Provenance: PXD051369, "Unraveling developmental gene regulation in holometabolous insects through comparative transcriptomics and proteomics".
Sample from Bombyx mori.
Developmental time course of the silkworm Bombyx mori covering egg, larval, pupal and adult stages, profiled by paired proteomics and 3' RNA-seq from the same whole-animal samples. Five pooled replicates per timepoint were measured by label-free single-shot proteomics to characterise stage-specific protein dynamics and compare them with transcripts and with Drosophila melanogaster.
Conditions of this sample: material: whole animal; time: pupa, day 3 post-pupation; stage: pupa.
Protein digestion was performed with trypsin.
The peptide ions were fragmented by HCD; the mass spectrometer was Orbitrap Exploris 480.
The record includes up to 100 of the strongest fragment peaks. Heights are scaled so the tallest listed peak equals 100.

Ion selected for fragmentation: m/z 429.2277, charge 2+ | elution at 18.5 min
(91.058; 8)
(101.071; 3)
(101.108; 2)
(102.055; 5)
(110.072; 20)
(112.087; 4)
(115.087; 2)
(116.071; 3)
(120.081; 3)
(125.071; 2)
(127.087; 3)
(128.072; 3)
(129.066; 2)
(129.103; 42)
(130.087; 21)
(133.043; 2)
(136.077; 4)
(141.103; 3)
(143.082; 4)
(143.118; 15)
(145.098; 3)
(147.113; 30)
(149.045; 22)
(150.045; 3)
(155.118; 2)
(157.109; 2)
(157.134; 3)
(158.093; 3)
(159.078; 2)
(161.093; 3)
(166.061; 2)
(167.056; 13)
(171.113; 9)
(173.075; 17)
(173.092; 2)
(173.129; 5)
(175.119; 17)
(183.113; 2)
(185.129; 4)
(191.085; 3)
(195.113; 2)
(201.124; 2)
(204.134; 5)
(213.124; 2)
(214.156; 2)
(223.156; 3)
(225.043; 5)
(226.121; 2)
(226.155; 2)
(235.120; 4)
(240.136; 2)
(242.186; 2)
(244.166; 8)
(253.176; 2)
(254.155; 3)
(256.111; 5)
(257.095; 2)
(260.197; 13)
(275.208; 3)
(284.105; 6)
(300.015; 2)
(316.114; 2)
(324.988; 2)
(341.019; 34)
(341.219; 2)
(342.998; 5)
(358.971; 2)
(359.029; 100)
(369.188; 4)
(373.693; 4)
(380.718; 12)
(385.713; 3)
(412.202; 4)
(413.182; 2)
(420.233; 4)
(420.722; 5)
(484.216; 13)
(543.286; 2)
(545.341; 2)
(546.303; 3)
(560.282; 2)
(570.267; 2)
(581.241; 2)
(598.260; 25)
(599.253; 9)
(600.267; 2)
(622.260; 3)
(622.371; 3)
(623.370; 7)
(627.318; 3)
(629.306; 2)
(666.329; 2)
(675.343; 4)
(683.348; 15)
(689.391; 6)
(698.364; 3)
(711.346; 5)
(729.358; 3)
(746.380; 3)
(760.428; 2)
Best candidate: RPDDNLK (almost certain)
Theoretical neutral mass: 856.4403 Da
Mass error: +0.7 ppm
Matched intensity: 26%
Backbone bonds with an ion: 4 of 6
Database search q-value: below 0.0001
Measured neutral mass: 856.441 Da
Assignments:
147.113: y1
260.197: y2
369.188: b3
484.216: b4
598.260: b5
711.346: b6
129.103: y1-H2O
130.087: y1-NH3
242.186: y2-H2O
570.267: a5
683.348: a6
101.108: immonium K
112.087: immonium R-NH3